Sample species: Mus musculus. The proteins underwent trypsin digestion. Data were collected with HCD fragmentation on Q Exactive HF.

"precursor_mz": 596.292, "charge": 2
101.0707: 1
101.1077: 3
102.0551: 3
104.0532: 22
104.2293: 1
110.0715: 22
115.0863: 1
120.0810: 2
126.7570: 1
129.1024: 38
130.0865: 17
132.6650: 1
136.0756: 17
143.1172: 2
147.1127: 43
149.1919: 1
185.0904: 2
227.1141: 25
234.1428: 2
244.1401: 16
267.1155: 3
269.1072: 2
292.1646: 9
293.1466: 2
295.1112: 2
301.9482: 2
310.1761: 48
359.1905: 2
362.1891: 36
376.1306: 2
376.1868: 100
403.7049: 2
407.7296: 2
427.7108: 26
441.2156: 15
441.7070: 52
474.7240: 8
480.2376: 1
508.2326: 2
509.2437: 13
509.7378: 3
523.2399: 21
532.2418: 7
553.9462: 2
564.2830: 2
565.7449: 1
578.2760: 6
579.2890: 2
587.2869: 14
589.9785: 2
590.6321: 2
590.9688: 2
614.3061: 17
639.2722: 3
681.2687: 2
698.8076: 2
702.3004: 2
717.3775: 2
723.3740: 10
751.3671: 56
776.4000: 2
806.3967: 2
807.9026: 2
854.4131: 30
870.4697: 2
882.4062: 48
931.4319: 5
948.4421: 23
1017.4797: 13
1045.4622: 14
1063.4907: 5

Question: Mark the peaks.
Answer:
y1 +K	147.11
y2 +Y	310.18
y3 +M	441.22
y4 +H	578.28
y8	948.44
y8^2+	474.72
b2 +SR	244.14
b6	614.31
b7 +H	751.37
b7^2+	376.19
b8 +M	882.41
b8^2+	441.71
b9 +Y	1045.46
b9^2+	523.24
y1-H2O	129.10
y1-NH3	130.09
y2-H2O	292.16
y2-NH3	293.15
b2-NH3	227.11
a7	723.37
a8	854.41
a9	1017.48
precursor-H2O^2+	587.29
int. MY-CO	267.12
int. HM	269.11
int. MY	295.11
int. PGLCH	508.23
int. PGLCHM	639.27
Imm-K	101.11
Imm-M	104.05
Imm-H	110.07
Imm-Y	136.08

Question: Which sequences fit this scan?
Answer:
1. SRPGLCHMYK (prob. 98%)